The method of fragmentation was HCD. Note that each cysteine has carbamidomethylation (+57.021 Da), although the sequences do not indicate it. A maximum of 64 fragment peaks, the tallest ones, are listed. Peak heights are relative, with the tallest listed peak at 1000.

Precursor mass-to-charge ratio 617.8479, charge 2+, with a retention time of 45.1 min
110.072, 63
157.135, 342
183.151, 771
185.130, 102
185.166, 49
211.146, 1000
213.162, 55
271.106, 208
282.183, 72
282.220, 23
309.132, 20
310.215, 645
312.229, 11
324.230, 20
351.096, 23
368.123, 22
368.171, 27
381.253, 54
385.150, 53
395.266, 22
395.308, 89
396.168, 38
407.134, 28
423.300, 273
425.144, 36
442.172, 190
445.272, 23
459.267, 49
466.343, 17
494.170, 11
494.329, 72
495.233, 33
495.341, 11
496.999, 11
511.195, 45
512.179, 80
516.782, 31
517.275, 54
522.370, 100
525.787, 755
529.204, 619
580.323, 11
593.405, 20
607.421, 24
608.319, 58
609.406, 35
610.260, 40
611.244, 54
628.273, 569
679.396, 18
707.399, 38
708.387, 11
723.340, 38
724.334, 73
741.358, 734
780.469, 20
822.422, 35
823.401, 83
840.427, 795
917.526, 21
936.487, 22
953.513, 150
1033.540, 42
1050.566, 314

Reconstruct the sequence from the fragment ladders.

The uncharged mass of the precursor at m/z 617.8479 (2+) is 1233.681 Da.

y-ion series, C-terminus onward, starting at 19.018 (water plus a proton):
y2 271.106: +252.088 = a gap consistent with D + H
y3 385.150: +114.044 = N
y4 442.172: +57.022 = G
y5 529.204: +87.032 = S
y6 628.273: +99.069 = V
y7 741.358: +113.085 = L/I
y8 840.427: +99.069 = V
y9 953.513: +113.086 = L/I
y10 1050.566: +97.053 = P
Last y -> MH+ (whole peptide): 184.12 = a gap consistent with A + L/I

From a start of one proton (1.007), the b ions read from the N-terminal end:
b2 185.130: +184.123 = a gap consistent with A + L/I
b3 282.183: +97.053 = P
b4 395.266: +113.083 = L/I
b6 607.421: +212.155 = a gap consistent with L/I + V

Combined: <gap 184.123>PLVLVSGN<gap 252.088>. These steps give only the mass of each gap. L = Leu or Ile.

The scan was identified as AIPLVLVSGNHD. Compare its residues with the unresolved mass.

184.123: AI, 184.121 by calculation
252.088: HD, 252.086 by calculation
Whole peptide: calculated 1233.672 Da, measured 1233.681.

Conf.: 99%
Fragment annotation: 271.106 (y2), 385.150 (y3), 442.172 (y4), 529.204 (y5), 628.273 (y6), 741.358 (y7), 840.427 (y8), 953.513 (y9), 1050.566 (y10), 525.787 (y10++), 185.130 (b2), 282.183 (b3), 395.266 (b4), 607.421 (b6), 368.123 (y3-NH3), 425.144 (y4-NH3), 511.195 (y5-H2O), 512.179 (y5-NH3), 610.260 (y6-H2O), 611.244 (y6-NH3), 724.334 (y7-NH3), 822.422 (y8-H2O), 823.401 (y8-NH3), 936.487 (y9-NH3), 1033.540 (y10-NH3), 516.782 (y10-H2O++), 517.275 (y10-NH3++), 157.135 (a2), 183.151 (int. IP-CO), 185.166 (int. LV-CO), 211.146 (int. IP), 213.162 (int. LV), 309.132 (int. GNH), 310.215 (int. PLV), 312.229 (int. VLV), 324.230 (int. IPL), 396.168 (int. SGNH), 423.300 (int. IPLV), 522.370 (int. PLVLV), 609.406 (int. PLVLVS), 110.072 (imm(H))